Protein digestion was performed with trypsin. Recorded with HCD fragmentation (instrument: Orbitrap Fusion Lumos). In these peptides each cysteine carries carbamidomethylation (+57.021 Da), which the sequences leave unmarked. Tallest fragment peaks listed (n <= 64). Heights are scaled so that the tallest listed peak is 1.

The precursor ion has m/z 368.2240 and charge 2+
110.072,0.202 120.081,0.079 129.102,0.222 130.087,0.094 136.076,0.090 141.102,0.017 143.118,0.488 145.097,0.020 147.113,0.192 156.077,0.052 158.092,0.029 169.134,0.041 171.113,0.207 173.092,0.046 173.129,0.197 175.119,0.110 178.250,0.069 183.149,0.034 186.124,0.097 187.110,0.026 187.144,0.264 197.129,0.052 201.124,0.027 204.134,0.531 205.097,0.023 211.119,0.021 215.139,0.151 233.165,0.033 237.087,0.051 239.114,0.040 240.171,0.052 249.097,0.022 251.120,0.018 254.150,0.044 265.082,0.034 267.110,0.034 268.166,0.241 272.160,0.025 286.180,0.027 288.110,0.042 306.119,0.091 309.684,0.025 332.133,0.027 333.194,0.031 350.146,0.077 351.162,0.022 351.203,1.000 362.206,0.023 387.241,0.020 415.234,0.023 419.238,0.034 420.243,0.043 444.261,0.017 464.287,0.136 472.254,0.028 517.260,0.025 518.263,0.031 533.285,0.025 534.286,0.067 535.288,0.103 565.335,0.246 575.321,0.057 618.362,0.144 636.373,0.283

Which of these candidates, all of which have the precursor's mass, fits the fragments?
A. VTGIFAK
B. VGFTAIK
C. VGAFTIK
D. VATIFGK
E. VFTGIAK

Choice D, VATIFGK. Count of matched b and y ions: 4 for A, 2 for B, 2 for C, 8 for D and 2 for E.

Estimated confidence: high, 99%
Interpreted peaks:
| m/z | ion |
|---|---|
| 351.20 | y(3) |
| 204.13 | y(2) |
| 143.12 | a(2) |
| 636.37 | y(6) |
| 187.14 | TI-CO internal |
| 565.34 | y(5) |
| 129.10 | y(1)-H2O |
| 171.11 | b(2) |
| 147.11 | y(1) |
| 215.14 | TI internal |
| 618.36 | y(6)-H2O |
| 464.29 | y(4) |
| 186.12 | y(2)-H2O |
| 130.09 | y(1)-NH3 |
| 120.08 | immonium F |
| 197.13 | TI-H2O internal |
| 173.09 | AT internal |
| 254.15 | b(3)-H2O |
| 333.19 | y(3)-H2O |
| 187.11 | y(2)-NH3 |
| 309.68 | y(6)-H2O²⁺ |
| 272.16 | b(3) |
| 362.21 | TIF internal |
| 205.10 | FG internal |
| 145.10 | AT-CO internal |